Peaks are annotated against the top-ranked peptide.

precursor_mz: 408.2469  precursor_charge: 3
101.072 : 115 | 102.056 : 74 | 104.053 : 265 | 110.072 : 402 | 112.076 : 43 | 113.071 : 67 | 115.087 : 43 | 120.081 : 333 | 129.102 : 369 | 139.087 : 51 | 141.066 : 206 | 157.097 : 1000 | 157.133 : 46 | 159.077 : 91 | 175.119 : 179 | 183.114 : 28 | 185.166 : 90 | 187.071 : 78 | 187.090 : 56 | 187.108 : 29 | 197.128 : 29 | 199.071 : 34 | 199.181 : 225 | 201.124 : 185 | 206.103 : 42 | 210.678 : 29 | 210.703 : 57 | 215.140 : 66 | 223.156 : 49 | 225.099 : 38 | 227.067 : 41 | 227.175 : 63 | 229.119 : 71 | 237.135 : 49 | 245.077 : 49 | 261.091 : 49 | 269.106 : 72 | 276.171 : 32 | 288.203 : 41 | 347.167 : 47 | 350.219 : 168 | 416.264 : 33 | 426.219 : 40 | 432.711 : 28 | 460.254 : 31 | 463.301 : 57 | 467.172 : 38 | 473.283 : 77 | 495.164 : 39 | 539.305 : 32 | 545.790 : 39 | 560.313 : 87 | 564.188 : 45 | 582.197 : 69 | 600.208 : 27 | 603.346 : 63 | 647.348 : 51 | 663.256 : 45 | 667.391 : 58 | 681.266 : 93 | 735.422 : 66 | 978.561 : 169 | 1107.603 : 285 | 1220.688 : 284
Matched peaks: y1 (175.119), y2 (288.203), y3 (416.264), y4 (473.283), y5 (560.313), y6 (647.348), b3 (350.219), b4 (463.301), a2 (185.166), Q immonium (101.072), H immonium (110.072)
Potential peptides:
1. IVHLLSSGQLR, probability 99%
Formula: C54H95N17O15
Precursor mass error: -0.4 ppm
Intensity explained: 19%
Bond coverage: 8 of 10
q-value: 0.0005
Taxon: Bacillus subtilis
Order not shown by the fragments: I1-H3

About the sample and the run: Source species: Bacillus subtilis subsp. subtilis str. 168. Experimental condition: strain: 168. enzyme=trypsin. These spectra were measured on Q Exactive.